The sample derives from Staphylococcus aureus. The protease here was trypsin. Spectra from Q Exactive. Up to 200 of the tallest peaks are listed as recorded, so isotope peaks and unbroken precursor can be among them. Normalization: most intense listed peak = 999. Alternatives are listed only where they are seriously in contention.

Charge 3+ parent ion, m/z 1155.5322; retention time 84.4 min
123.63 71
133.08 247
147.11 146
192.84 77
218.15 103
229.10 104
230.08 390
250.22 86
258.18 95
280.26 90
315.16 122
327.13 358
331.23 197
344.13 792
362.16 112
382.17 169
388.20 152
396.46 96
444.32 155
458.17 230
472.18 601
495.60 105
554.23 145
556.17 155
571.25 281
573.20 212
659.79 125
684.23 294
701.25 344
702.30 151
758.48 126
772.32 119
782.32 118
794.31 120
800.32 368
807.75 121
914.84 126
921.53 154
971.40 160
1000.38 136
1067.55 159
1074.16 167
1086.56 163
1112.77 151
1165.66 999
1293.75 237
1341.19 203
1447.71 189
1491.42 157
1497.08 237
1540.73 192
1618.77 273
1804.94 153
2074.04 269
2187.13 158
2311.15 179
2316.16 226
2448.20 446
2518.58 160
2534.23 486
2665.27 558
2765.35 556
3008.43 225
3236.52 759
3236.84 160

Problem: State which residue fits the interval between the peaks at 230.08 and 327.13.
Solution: Taking the difference yields 97.05, in agreement with proline (P), residue mass 97.05.

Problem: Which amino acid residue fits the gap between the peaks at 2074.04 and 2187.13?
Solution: Here the gap is 113.09, a match for leucine or isoleucine (L/I) with its residue mass of 113.08.

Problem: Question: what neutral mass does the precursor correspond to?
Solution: Applying (m/z − 1.00728) × 3 yields 3463.575 Da.

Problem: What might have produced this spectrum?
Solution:
- DNPMDQVMSMELGADDYMQKPFYTNVLIAK [0.99]

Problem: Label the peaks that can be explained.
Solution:
y1: 147.11
y2: 218.15
PM internal: 229.10
b2: 230.08
TNV internal: 315.16
b3: 327.13
y3: 331.23
PMD internal: 344.13
MQK internal: 388.20
y4: 444.32
b4: 458.17
PMDQ internal: 472.18
b5-NH3: 556.17
PMDQV internal: 571.25
b5: 573.20
b6-NH3: 684.23
b6: 701.25
PMDQVM internal: 702.30
y7: 758.48
b7-H2O: 782.32
b7: 800.32
y8: 921.53
b9-H2O: 1000.38
y10: 1165.66
y11: 1293.75
y18: 2074.04
y19: 2187.13
y20: 2316.16
y22: 2534.23
y23: 2665.27

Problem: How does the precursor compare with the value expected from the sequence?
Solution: Theoretical m/z 1155.5342; mass error -1.7 ppm.

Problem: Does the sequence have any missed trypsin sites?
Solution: Zero.